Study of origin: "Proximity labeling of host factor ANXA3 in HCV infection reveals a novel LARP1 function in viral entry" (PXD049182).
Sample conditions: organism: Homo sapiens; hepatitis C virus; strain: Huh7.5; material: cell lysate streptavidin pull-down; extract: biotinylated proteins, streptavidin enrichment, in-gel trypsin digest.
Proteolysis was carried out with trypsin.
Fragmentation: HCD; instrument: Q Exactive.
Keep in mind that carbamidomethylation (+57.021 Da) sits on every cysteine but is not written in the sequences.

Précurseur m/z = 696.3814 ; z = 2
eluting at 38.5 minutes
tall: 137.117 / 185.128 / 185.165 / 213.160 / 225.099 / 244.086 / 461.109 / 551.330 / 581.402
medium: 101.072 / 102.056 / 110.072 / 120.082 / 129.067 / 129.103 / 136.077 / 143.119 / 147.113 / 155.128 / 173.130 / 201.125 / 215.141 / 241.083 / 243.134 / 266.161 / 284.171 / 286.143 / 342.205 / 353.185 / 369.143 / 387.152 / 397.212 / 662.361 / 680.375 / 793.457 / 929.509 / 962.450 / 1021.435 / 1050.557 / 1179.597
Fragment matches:
155.128	y1 +K(+8.01)
284.171	y2 +E
551.330	y5 +PAV
680.375	y6 +E
793.457	y7 +L
1050.557	y9 +EQ
1179.597	y10 +E
213.160	b2 +VI
342.205	b3 +E
137.117	y1-H2O
266.161	y2-H2O
662.361	y6-H2O
185.165	a2
215.141	internal IE-CO
243.134	internal IE
369.143	internal EEQ-H2O
387.152	internal EEQ
397.212	internal EPAV
101.072	imm(Q)
102.056	imm(E)
Leading candidate: VIEEQLEPAVEK(+8.01)
Estimated probability: 0.99
Modifications: a heavy SILAC label on K12
Elemental formula: C55[13C]6H102N12[15N]2O22
Monoisotopic mass: 1390.7435 Da
Precursor error: +3.4 ppm
Matched intensity: 60%